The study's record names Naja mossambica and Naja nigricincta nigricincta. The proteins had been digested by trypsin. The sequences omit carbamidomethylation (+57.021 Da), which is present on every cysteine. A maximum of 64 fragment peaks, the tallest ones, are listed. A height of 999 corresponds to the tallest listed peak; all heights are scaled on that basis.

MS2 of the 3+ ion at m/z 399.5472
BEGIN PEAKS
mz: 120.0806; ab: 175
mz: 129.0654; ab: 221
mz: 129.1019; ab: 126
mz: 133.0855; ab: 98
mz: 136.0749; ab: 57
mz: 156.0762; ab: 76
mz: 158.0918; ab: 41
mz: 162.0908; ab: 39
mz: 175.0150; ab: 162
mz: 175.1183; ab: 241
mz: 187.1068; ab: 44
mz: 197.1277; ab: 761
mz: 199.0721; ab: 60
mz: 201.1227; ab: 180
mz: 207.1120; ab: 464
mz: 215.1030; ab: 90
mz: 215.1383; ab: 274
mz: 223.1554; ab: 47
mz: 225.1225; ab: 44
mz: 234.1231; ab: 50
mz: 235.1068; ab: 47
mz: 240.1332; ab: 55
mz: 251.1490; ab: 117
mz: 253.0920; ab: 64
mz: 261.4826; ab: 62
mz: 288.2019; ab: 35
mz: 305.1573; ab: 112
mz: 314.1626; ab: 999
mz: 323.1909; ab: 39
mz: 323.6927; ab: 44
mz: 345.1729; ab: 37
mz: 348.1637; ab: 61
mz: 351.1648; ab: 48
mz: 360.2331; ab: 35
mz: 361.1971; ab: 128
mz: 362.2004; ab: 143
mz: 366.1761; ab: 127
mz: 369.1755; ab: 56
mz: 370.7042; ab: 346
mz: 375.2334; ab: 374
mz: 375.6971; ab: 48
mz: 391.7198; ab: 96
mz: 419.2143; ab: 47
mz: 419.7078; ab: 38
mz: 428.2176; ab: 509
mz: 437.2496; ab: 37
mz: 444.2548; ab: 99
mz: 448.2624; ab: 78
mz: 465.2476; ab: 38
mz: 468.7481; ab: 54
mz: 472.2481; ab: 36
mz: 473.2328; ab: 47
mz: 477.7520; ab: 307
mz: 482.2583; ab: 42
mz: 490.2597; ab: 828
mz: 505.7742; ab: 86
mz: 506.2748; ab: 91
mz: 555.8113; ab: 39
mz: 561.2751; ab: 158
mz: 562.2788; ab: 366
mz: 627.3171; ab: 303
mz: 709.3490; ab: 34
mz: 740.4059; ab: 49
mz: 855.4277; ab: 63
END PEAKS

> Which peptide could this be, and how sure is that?
1) EIVDLHN(+0.98)SLR [99%]

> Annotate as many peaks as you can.
y1 175.1183 | y2 288.2019 | y3 375.2334 | y4 490.2597 | y5 627.3171 | y5++ 314.1626 | y6 740.4059 | y6++ 370.7042 | y7 855.4277 | y7++ 428.2176 | y8++ 477.7520 | y1-NH3 158.0918 | y4-H2O 472.2481 | y4-NH3 473.2328 | y5-H2O++ 305.1573 | y7-H2O++ 419.2143 | y7-NH3++ 419.7078 | y8-H2O++ 468.7481 | b2-H2O 225.1225 | a2 215.1383 | int. VD-CO 187.1068 | int. SL 201.1227 | int. VD 215.1030 | int. LH-CO 223.1554 | int. LH 251.1490 | int. HN(+0.98) 253.0920 | int. DLH 366.1761